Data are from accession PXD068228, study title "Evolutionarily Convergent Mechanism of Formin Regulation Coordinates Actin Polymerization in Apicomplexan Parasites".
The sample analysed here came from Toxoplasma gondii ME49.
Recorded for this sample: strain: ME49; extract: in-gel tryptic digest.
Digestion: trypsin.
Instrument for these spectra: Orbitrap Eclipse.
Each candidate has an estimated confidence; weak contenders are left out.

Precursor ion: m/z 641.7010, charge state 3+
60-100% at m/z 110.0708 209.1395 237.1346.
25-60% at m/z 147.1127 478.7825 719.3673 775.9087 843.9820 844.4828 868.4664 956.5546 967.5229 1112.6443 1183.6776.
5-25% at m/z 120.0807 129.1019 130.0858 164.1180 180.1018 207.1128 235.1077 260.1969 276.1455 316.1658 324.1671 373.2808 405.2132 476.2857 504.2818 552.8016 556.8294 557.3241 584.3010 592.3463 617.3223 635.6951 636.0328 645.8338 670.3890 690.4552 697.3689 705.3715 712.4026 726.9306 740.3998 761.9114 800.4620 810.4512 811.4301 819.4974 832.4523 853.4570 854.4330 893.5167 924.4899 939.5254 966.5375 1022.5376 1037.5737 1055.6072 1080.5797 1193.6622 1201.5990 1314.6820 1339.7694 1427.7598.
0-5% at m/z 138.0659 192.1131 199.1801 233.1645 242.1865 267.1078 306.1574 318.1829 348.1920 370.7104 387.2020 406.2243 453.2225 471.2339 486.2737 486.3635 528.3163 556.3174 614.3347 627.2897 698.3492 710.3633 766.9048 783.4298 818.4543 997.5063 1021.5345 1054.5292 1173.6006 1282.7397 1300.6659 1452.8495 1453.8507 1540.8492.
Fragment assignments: imm. H 110.0708; imm. F 120.0807; y1-H2O 129.1019; y1-NH3 130.0858; y1 147.1127; internal-SF-CO 207.1128; a2 209.1395; internal-SF 235.1077; b2 237.1346; y2-H2O 242.1865; y2 260.1969; internal-HE 267.1078; b3-H2O 306.1574; internal-FLG 318.1829; b3 324.1671; internal-SFL 348.1920; b7(2+) 370.7104; y3 373.2808; internal-SFLG 405.2132; b8(2+) 406.2243; b4-H2O 453.2225; b4 471.2339; y8(2+) 478.7825; y4 486.3635; y9(2+) 528.3163; b11(2+) 552.8016; y10(2+) 556.8294; y11(2+) 592.3463; b12(2+) 617.3223; precursor-H2O(3+) 635.6951; precursor-H2O(3+) iso1 636.0328; b13(2+) 645.8338; y13(2+) 670.3890; y6 690.4552; b14-H2O(2+) 710.3633; b14(2+) 719.3673; y14(2+) 726.9306; b7 740.3998; b15-H2O(2+) 766.9048; b15(2+) 775.9087; y15(2+) 800.4620; y7 819.4974; b16(2+) 832.4523; y16(2+) 843.9820; y16(2+) iso1 844.4828; b9 868.4664; y17(2+) 893.5167; y8-NH3 939.5254; y8 956.5546; y10 1112.6443; y11 1183.6776; y12 1282.7397; y13 1339.7694; y14 1452.8495; y14 iso1 1453.8507
Rank 1: HVSFLGVAGVHEGFILLK
P(correct): 0.99
PTMs: none | Explained intensity: 75% | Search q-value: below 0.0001 | Protein match: Rhoptry kinase family protein ROP26 (Incomplete catalytic triad) (ROP26, A0A125YSW0) | Order not fixed by the main ion series: none